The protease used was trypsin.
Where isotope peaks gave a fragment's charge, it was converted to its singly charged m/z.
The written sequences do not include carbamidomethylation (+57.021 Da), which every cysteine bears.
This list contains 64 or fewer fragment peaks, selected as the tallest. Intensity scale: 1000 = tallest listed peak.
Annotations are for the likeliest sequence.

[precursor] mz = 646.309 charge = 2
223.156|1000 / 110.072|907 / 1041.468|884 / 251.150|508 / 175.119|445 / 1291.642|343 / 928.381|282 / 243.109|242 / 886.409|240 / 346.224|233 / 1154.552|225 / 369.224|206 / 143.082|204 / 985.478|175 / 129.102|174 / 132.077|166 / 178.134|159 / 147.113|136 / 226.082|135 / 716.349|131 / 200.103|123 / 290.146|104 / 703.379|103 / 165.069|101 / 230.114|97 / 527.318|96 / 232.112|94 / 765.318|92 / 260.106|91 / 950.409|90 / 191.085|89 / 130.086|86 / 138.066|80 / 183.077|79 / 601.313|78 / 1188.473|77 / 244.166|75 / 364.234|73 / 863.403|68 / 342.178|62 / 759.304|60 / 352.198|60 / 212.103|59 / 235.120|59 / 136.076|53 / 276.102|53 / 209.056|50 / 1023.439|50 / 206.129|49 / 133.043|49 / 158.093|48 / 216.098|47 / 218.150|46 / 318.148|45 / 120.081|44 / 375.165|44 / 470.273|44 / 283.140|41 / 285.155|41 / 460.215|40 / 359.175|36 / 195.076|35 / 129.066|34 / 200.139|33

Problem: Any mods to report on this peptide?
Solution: The answer is no.

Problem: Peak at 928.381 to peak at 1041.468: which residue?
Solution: The difference is 113.087, which corresponds to leucine or isoleucine (L/I), residue mass 113.084.

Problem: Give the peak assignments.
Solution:
a2: 223.156
imm. H: 110.072
y8: 1041.468
b2: 251.150
y1: 175.119
y7: 928.381
b3-18: 346.224
y9: 1154.552
y2: 290.146
y6: 765.318
b3: 364.234
imm. Y: 136.076
y1-17: 158.093
internal TN: 216.098

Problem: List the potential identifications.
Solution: HIIYTNMEDR 99%